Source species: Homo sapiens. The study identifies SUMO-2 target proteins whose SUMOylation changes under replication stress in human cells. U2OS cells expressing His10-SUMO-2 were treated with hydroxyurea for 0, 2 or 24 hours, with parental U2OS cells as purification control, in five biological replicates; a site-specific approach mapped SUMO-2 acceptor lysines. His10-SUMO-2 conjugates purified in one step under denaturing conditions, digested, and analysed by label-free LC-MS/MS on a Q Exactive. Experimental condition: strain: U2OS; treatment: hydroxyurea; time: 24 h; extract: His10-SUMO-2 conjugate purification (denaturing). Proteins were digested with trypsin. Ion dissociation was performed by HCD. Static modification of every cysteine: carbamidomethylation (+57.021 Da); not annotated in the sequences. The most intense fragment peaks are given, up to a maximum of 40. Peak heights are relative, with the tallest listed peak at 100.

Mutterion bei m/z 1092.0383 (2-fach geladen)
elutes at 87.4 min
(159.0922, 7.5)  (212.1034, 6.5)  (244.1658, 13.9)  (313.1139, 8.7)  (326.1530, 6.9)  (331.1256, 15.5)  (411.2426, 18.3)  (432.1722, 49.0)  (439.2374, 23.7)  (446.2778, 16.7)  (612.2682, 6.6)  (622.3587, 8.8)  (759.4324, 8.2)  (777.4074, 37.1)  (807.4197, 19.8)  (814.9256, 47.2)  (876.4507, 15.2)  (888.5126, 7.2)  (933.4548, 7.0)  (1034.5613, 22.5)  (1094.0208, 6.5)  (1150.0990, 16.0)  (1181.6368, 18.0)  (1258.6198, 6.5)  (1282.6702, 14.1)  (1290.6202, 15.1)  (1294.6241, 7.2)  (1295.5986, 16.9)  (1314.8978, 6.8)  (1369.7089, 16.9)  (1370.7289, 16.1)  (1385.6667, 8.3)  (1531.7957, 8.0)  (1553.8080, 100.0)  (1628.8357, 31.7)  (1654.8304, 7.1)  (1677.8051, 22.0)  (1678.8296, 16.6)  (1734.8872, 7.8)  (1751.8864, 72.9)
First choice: DSQTPTPSSTFFQAELWIK
Probability correct: 0.99
Mods: none; Chemical formula: C100H147N23O32; Calculated monoisotopic mass: 2182.0582 Da; Mass error: +1.7 ppm; Matched intensity: 56%; Source protein: Sentrin-specific protease 1 (SENP1, Q9P0U3); Neutral mass: 2182.062 Da
Ions assigned:
446.2778 → y3
759.4324 → y6
1034.5613 → y8
1181.6368 → y9
1282.6702 → y10
1369.7089 → y11
1553.8080 → y13
777.4074 → y13++
1654.8304 → y14
1751.8864 → y15
876.4507 → y15++
331.1256 → b3
432.1722 → b4
1734.8872 → y15-NH3
313.1139 → b3-H2O
612.2682 → b6-H2O
159.0922 → imm(W)